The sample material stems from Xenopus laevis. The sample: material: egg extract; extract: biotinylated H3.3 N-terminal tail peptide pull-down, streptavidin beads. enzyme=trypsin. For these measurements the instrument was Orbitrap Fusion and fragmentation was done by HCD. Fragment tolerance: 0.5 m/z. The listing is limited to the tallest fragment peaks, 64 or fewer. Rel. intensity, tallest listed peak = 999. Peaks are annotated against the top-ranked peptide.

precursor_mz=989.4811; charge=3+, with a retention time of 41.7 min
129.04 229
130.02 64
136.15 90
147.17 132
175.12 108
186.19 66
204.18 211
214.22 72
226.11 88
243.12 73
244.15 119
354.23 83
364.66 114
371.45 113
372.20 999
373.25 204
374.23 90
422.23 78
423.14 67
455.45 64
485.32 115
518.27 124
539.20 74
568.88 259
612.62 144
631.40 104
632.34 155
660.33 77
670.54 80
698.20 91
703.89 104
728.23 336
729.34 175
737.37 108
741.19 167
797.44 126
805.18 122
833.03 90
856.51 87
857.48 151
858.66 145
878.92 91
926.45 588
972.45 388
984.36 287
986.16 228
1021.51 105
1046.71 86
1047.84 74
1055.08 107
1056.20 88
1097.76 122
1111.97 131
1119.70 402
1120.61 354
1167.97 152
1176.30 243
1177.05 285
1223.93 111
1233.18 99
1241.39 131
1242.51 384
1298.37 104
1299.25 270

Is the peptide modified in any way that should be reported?
None to report.

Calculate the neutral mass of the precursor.
In daltons, 2965.421, from (m/z − 1.00728) × 3.

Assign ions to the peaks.
147.17: y1, 204.18: y2, 372.20: y4, 485.32: y5, 214.22: b2, 136.15: b3²⁺, 737.37: b8, 1021.51: b10, 568.88: b11²⁺, 612.62: b12²⁺, 1055.08: b21²⁺, 1119.70: b22²⁺, 1176.30: b23²⁺, 1298.37: b25²⁺, 129.04: y1-H2O, 354.23: y4-H2O, 703.89: b14-H2O²⁺ or b21³⁺, 373.25: y4 13C

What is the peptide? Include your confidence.
GRGGPPSQFHDSSNGQNGSLQEIMIPAGK - high

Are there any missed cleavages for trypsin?
1, C-terminal to R2.

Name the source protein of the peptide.
KH-type splicing regulatory protein L homeolog precursor (khsrp.L, A0A8J0QDG6), residues 222 to 250; it is shared, with other genes numbering 2.

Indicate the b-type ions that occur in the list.
b2, b3, b8, b10, b11, b12, b21, b22, b23 and b25.

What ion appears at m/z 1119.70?
What appears at m/z 1119.70 is b22²⁺, namely the first 22 residues (GRGGPPSQFHDSSNGQNGSLQE), charge 2+.